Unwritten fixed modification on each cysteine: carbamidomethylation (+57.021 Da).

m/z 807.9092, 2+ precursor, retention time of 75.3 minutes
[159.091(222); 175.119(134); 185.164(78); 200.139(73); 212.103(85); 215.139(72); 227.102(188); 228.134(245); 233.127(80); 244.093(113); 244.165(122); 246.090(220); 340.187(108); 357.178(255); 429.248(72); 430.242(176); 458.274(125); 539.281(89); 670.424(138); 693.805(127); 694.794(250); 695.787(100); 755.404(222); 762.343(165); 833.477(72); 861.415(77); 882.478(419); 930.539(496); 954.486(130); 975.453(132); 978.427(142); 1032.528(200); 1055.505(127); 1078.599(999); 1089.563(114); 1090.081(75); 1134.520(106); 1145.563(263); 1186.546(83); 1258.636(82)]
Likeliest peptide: LNEIGLNVSMDGQPK
Posterior probability: 0.99
Monoisotopic mass: 1613.8083 Da
Error: -2.8 ppm
Intensity explained: 21%
Backbone bonds with an ion: 8 of 14
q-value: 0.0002
Species: Homo sapiens
Stretches of unproven order: L1-N2, G5-L6, S9-D11, G12-Q13, P14-K15
Explained peaks:
1145.563,y11
357.178,b3
228.134,b2
762.343,y7
975.453,y9
244.165,y2
1258.636,y12
861.415,y8
200.139,a2
429.248,y4

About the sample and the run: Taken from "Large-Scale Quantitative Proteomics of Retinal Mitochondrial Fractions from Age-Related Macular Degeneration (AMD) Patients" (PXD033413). Organism(s): Homo sapiens. Enzymatic digestion was performed using trypsin. Spectrometer: Orbitrap Fusion Lumos.